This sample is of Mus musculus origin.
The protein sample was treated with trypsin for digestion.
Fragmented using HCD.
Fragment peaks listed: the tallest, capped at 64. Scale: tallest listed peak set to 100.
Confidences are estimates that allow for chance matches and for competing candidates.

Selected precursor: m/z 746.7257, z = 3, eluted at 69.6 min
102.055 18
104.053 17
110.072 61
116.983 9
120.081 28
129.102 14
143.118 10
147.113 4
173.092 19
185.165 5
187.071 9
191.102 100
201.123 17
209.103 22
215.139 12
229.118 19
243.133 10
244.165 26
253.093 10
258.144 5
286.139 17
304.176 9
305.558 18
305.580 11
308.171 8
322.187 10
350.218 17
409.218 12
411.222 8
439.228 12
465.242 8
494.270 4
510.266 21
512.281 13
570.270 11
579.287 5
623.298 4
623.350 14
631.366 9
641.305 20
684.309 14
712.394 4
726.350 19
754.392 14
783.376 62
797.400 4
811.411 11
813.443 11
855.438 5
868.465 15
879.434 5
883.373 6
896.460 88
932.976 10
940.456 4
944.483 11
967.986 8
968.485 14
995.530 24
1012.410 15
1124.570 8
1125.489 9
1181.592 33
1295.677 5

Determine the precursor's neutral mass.
Neutral mass: 2237.155 Da; formula: (m/z − 1.00728) × 3.

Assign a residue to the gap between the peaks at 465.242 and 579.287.
They sit 114.045 apart, and that matches asparagine (N) (residue mass 114.043).

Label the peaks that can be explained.
| m/z | ion |
|---|---|
| 102.055 | Imm-E |
| 104.053 | Imm-M |
| 110.072 | Imm-H |
| 120.081 | Imm-F |
| 173.092 | y2-H2O |
| 185.165 | a2 |
| 187.071 | internal EG |
| 191.102 | y2 |
| 201.123 | internal TV |
| 209.103 | internal HA |
| 215.139 | internal IT |
| 229.118 | internal VE |
| 253.093 | internal HD |
| 286.139 | internal VEG |
| 308.171 | internal VHA |
| 322.187 | internal HAI |
| 350.218 | b3 |
| 409.218 | internal TVHA |
| 439.228 | internal TTVH |
| 465.242 | b4 |
| 494.270 | y5-H2O |
| 512.281 | y5 |
| 579.287 | b5 |
| 712.394 | y7 |
| 726.350 | b6 |
| 783.376 | b7 |
| 813.443 | y8 |
| 868.465 | a8 |
| 879.434 | b8-NH3 |
| 896.460 | b8 |
| 944.483 | y9 |
| 967.986 | b18^2+ |
| 968.485 | b18^2+ M+1 |
| 995.530 | b9 |
| 1124.570 | b10 |
| 1181.592 | b11 |

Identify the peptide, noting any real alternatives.
VIHDNFGIVEGLMTTVHAITA
Est. probability: 99%

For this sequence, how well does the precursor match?
Calculation gives m/z 746.7244, hence an error of +1.7 ppm.